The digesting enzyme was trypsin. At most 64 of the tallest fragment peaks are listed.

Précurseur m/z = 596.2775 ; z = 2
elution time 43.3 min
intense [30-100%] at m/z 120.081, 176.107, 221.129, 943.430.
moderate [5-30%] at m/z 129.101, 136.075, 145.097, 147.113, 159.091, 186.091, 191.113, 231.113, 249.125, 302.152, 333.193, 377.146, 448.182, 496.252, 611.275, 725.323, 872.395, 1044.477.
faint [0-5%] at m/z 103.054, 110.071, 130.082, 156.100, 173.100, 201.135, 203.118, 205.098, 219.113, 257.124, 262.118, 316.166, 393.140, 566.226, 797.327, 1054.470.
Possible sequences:
  FTAFNDYWK, very high, 99%
Monoisotopic mass: 1190.5397 Da | Share of listed intensity explained: 81% | Bonds covered: 8 of 8 | Residues the ladder does not order: none
Marked peaks: immonium F = 120.081, y1-H2O+ = 129.101, immonium Y = 136.075, y1+ = 147.113, immonium W = 159.091, int AF = 219.113, a2+ = 221.129, b2-H2O+ = 231.113, b2+ = 249.125, int FN = 262.118, b3-H2O+ = 302.152, y2-NH3+ = 316.166, y2+ = 333.193, int FND = 377.146, int NDY = 393.140, int AFND = 448.182, y3+ = 496.252, y4+ = 611.275, y5+ = 725.323, y6+ = 872.395, y7+ = 943.430, y8+ = 1044.477